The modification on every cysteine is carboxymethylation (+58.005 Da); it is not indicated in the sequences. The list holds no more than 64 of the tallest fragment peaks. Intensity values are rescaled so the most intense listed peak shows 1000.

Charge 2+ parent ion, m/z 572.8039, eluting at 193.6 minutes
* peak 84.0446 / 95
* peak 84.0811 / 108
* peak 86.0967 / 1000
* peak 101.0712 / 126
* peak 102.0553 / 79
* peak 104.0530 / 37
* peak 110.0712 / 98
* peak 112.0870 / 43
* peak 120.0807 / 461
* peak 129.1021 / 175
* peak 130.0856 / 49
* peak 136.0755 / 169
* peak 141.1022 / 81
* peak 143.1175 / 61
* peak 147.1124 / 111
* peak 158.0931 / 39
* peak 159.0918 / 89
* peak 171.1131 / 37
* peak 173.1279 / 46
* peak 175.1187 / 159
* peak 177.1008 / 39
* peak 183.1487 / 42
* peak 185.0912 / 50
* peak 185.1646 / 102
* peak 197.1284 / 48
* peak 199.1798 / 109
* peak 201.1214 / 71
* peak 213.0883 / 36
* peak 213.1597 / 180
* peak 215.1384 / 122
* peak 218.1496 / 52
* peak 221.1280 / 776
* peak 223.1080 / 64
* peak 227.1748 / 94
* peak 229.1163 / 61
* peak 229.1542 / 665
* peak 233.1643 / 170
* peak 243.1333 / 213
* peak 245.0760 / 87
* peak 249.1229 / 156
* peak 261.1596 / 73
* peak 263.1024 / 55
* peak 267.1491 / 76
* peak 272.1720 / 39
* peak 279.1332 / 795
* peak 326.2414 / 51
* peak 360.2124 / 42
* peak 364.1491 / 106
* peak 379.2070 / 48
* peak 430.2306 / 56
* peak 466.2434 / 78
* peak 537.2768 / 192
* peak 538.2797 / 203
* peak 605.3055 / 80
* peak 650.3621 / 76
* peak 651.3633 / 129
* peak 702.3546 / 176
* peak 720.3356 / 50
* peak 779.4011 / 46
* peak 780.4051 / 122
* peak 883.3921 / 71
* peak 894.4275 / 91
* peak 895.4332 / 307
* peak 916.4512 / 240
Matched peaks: -
Putative IDs: none found

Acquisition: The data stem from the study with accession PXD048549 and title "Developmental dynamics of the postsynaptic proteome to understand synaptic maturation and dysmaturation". The study covers Callithrix jacchus and Mus musculus. Peptides were produced with trypsin as the protease. Mass spectrometer Q Exactive HF-X, fragmentation HCD.